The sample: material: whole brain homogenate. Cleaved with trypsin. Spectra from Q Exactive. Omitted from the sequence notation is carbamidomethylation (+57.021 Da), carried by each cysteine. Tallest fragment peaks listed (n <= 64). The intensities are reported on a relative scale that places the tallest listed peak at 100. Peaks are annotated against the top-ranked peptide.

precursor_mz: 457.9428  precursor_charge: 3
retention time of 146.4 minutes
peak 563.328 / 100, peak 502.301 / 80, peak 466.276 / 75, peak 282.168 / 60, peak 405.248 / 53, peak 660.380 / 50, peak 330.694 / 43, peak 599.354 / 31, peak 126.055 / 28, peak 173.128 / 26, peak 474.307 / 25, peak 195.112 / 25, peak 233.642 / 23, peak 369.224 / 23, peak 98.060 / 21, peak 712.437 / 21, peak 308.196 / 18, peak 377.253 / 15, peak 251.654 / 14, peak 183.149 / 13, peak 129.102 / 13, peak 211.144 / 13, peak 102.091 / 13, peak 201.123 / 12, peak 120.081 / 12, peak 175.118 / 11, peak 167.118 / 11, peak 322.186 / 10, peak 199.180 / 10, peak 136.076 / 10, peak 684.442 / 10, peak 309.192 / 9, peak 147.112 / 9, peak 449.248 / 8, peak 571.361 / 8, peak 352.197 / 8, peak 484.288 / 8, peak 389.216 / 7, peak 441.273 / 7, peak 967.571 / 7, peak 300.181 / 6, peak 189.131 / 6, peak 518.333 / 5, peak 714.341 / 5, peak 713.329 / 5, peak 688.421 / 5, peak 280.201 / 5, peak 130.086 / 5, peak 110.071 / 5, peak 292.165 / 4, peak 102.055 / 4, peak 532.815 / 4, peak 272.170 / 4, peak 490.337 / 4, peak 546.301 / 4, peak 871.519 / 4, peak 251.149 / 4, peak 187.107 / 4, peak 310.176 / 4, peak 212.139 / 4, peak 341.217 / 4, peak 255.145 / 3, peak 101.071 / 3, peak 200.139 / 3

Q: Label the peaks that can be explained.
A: 167.118 (internal-PP-CO) | 175.118 (y1) | 183.149 (a2) | 195.112 (internal-PP) | 211.144 (b2) | 233.642 (y4^2) | 255.145 (y2-NH3) | 272.170 (y2) | 280.201 (a3) | 282.168 (y5^2) | 292.165 (internal-PPP) | 308.196 (b3) | 330.694 (y6^2) | 352.197 (y3-NH3) | 369.224 (y3) | 377.253 (a4) | 389.216 (internal-PPPP) | 405.248 (b4) | 449.248 (y4-NH3) | 466.276 (y4) | 474.307 (a5) | 484.288 (y9^2) | 502.301 (b5) | 532.815 (y10^2) | 546.301 (y5-NH3) | 563.328 (y5) | 571.361 (a6) | 599.354 (b6) | 660.380 (y6) | 684.442 (a7) | 712.437 (b7) | 967.571 (y9)

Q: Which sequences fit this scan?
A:
1. IPPPPPLPPPPPR | 0.95

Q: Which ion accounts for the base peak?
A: m/z 563.328 is identified as y5, representing the last 5 residues (PPPPR), charge 1+.

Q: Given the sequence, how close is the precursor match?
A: A theoretical m/z of 457.9431 puts the error at -0.6 ppm.

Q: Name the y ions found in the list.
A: y1, y2, y3, y4, y5, y6, y9 and y10.